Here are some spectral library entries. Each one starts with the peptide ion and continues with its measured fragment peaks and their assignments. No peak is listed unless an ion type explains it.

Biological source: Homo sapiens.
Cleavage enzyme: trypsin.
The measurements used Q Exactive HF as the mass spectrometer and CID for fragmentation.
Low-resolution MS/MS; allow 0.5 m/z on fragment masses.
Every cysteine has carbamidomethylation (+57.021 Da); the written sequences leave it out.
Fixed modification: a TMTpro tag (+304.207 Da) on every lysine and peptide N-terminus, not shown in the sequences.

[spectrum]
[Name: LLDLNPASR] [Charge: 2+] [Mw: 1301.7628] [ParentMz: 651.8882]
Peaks
#1 390.3,17% = a1
#2 413.2,20% = y4-17
#3 418.3,46% = b1
#4 430.3,23% = y4
#5 527.3,8% = y5-17
#6 531.4,21% = b2
#7 544.4,10% = y5
#8 639.4,13% = y6-18
#9 643.0,57% = prec-18(2+)
#10 646.4,100% = b3
#11 657.4,43% = y6
#12 658.4,10% = y6 isotope
#13 759.5,15% = b4
#14 772.4,21% = y7
#15 873.6,62% = b5
#16 874.6,10% = b5 isotope
#17 885.5,58% = y8
#18 886.5,11% = y8 isotope
#19 1128.6,11% = b8
ID confidence: near certain, 99%

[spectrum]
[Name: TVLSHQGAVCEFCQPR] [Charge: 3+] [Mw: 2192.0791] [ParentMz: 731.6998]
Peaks
#1 421.8,21% = b5(2+)
#2 486.0,74% = b6(2+)
#3 505.4,15% = b2
#4 514.4,53% = b7(2+)
#5 550.1,100% = b8(2+)
#6 560.2,14% = y4
#7 599.4,29% = b9(2+)
#8 618.4,29% = b3
#9 676.6,19% = y11(2+)
#10 679.6,47% = b10(2+)
#11 687.4,17% = b4-18
#12 705.5,43% = b4
#13 706.4,17% = b4 isotope
#14 707.4,26% = y5
#15 817.7,15% = b12(2+)
#16 836.3,20% = y6
#17 842.5,25% = b5
#18 843.5,14% = b5 isotope
#19 961.8,25% = b14(2+)
#20 996.4,68% = y7
#21 997.4,47% = y7 isotope
#22 1095.5,27% = y8
#23 1223.5,47% = y10
ID confidence: near certain, 99%